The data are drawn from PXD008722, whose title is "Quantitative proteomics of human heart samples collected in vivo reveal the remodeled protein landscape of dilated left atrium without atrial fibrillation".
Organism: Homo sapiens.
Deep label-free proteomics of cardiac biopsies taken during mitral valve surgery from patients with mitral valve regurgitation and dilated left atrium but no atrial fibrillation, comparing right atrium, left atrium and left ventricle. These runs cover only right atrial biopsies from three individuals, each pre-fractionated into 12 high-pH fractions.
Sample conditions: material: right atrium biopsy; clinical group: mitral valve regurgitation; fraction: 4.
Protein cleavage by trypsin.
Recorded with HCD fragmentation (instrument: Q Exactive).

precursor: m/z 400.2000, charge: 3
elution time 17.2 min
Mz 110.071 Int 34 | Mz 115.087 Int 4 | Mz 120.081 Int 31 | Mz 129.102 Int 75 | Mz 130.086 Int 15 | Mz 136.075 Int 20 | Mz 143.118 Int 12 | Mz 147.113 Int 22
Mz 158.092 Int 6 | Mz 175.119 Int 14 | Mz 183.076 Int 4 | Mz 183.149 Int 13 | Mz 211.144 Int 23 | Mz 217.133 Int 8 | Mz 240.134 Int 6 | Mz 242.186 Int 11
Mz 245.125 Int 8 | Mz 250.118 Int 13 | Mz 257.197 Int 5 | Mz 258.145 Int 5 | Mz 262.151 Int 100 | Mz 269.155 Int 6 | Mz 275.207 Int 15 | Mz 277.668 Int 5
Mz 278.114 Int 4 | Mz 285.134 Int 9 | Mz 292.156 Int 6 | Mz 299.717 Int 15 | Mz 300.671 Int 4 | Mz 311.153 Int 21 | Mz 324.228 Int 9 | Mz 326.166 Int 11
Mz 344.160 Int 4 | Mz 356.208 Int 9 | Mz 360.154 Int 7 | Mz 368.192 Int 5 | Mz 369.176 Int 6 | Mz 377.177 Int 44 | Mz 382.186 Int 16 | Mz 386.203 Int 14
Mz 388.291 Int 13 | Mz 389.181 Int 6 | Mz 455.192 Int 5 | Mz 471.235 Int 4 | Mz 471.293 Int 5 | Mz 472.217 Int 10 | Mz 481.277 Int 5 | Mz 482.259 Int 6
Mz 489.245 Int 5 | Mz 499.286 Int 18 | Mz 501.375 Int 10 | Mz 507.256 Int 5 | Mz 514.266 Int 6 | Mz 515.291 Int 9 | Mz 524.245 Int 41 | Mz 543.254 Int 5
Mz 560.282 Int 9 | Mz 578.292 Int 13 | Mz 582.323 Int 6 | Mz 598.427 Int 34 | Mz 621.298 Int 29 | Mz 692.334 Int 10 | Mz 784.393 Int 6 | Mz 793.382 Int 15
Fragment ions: 175.119: y1, 262.151: y2, 377.177: y3, 524.245: y4, 621.298: y5, 311.153: y5^2, 692.334: y6, 793.382: y7, 278.114: b2, 507.256: b4, 578.292: b5, 158.092: y1-17, 245.125: y2-17, 360.154: y3-17, 389.181: b3-17, 489.245: b4-18, 560.282: b5-18, 250.118: a2, 120.081: immonium F, 136.075: immonium Y
Proposed peptide: NYKTAPFDSR
Estimated confidence: near certain, 99%
Next best: none close
Modifications: none
Chemical formula: C53H79N15O17
Matched intensity: 44%
Protein's organism: Homo sapiens
Stretches of unproven order: N1-Y2